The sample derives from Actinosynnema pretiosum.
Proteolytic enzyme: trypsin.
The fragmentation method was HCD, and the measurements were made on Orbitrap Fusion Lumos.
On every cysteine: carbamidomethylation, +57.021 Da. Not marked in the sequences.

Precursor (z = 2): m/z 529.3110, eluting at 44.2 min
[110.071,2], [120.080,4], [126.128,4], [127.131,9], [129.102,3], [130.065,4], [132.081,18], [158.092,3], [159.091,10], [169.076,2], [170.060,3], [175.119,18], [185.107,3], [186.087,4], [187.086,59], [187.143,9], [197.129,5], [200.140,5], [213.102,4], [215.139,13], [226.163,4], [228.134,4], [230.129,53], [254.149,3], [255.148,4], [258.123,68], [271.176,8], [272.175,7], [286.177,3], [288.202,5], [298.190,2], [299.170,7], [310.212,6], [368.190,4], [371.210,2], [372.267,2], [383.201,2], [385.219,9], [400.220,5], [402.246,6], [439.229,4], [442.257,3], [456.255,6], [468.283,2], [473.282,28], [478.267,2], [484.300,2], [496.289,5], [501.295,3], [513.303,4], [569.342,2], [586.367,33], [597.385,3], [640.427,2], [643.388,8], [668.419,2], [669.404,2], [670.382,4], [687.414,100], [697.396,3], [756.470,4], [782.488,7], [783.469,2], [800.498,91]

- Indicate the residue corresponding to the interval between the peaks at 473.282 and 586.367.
  The gap comes to 113.085. The residue that fits is leucine or isoleucine (L/I), residue mass 113.084.

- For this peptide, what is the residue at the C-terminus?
  Arginine, R.

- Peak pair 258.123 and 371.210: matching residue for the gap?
  The gap is 113.087, which matches leucine or isoleucine (L/I), residue mass 113.084.

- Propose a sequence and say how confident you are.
  AWITLANLR - 99%

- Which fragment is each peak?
  158.09 y1-NH3
159.09 Imm-W
175.12 y1
186.09 int(AN)
187.14 int(IT-CO)
197.13 int(IT-H2O)
200.14 int(NL-CO)
215.14 int(IT)
228.13 int(NL)
230.13 a2
258.12 b2
271.18 y2-NH3
286.18 int(TLA)
288.20 y2
299.17 int(LAN)
371.21 b3
385.22 y3-NH3
400.22 int(TLAN)
402.25 y3
456.26 y4-NH3
473.28 y4
569.34 y5-NH3
586.37 y5
669.40 y6-H2O
670.38 y6-NH3
687.41 y6
782.49 y7-H2O
783.47 y7-NH3
800.50 y7

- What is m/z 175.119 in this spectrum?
  mz=175.119; ion=y1; description=the last residue (R), charge 1+

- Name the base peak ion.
  The identity of the m/z 687.414 peak is y6: the last 6 residues (TLANLR), charge 1+.

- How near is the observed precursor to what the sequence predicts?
  The deviation from the calculated m/z of 529.3113 is -0.5 ppm.